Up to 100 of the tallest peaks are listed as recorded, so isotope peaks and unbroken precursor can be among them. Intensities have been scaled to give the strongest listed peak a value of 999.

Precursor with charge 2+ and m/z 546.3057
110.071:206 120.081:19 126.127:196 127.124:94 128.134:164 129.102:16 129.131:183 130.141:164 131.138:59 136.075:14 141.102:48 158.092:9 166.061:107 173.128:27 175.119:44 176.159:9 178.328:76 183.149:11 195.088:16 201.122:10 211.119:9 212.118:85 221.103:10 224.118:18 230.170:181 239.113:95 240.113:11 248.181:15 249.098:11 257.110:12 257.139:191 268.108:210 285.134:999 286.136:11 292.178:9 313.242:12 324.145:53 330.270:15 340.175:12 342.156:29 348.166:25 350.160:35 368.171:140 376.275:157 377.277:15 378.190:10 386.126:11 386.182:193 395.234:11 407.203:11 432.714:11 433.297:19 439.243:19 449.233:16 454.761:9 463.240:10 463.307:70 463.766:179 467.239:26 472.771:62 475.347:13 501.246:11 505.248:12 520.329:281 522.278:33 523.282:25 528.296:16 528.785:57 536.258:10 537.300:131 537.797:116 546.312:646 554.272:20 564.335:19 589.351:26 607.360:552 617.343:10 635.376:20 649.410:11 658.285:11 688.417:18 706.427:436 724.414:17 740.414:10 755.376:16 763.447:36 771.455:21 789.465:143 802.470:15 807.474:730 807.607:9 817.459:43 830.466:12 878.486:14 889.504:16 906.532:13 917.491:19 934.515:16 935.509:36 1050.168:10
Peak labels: 110.071 -> imm H | 120.081 -> imm F | 126.127 -> reporter ion | 127.124 -> reporter ion | 128.134 -> reporter ion | 129.131 -> reporter ion | 130.141 -> reporter ion | 131.138 -> reporter ion | 173.128 -> TV-28 internal | 201.122 -> TV internal | 211.119 -> HT-28 internal | 221.103 -> HT-18 internal | 230.170 -> whole tag | 239.113 -> HT internal | 257.139 -> a2 | 285.134 -> b2 | 286.136 -> b2 isotope | 368.171 -> b3-18 | 376.275 -> y1 | 377.277 -> y1 isotope | 386.182 -> b3 | 395.234 -> y6-18(2+) | 463.307 -> y2 | 463.766 -> y7-18(2+) | 467.239 -> b4-18 | 472.771 -> y7(2+) | 520.329 -> y3 | 537.300 -> p-18(2+) | 537.797 -> p-18(2+) isotope | 554.272 -> b5-18 | 589.351 -> y4-18 | 607.360 -> y4 | 688.417 -> y5-18 | 706.427 -> y5 | 789.465 -> y6-18 | 807.474 -> y6
Match: FHTVSGSK[TMT6plex], 99%
Matched intensity: 73%
Cleavages seen: 7 of 7
Protein's organism: Homo sapiens
Order not shown by the fragments: none

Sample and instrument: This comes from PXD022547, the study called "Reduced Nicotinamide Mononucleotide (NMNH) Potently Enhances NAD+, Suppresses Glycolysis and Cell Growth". The material is from Homo sapiens. Recorded for this sample: material: cultured cells. Enzyme used for proteolysis: trypsin. MS2 spectra: HCD, acquired on Orbitrap Fusion Lumos.